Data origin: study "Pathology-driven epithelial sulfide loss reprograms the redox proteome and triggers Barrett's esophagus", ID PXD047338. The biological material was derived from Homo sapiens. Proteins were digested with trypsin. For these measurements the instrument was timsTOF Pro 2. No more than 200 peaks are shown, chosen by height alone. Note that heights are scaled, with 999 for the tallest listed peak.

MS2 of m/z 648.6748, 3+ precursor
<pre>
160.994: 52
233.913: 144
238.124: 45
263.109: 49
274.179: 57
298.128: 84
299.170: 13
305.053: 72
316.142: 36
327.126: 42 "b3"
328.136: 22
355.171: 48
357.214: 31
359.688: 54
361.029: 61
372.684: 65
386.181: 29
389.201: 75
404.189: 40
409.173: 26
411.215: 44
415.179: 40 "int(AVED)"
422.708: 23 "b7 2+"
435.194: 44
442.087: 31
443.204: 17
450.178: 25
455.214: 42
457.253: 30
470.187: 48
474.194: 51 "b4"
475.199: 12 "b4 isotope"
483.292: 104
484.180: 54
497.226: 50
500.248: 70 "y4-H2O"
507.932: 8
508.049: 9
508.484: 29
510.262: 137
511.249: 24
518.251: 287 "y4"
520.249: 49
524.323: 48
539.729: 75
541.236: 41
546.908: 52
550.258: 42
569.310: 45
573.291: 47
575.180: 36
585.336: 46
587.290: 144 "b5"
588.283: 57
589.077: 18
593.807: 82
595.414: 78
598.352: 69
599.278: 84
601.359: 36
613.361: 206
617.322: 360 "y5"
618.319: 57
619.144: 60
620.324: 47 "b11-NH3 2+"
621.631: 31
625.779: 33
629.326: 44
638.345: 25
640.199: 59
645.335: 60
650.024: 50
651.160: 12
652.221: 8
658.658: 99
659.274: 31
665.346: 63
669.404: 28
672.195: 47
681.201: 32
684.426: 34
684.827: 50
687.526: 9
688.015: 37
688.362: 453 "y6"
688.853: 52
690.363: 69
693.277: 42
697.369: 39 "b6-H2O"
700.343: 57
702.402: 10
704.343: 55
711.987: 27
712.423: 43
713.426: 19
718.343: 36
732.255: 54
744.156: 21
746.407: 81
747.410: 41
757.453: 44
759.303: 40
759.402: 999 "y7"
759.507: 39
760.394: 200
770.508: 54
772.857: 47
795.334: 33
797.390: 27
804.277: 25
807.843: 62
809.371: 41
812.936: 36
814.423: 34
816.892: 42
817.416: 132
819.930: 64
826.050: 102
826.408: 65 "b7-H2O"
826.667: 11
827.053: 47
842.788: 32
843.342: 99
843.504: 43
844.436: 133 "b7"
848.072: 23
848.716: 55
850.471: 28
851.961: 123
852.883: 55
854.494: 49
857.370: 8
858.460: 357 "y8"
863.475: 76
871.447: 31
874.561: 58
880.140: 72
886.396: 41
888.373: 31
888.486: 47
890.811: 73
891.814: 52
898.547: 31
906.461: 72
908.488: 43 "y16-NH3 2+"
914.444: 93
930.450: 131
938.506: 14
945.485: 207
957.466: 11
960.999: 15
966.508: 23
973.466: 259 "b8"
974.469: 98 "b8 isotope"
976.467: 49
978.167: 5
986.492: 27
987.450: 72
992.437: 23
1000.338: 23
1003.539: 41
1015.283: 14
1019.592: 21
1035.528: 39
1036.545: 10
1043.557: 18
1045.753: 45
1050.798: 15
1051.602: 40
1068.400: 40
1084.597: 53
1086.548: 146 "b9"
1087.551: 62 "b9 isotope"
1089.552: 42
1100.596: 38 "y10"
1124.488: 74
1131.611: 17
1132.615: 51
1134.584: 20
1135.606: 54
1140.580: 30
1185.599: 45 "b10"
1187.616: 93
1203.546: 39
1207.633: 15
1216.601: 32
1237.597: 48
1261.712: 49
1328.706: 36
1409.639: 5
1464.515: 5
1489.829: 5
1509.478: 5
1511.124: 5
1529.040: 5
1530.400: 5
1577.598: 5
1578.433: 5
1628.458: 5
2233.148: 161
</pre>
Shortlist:
1) (-18.01)-ESQFLKEELVAAVEDVR (0.40)
Neutral mass: 1943.003 Da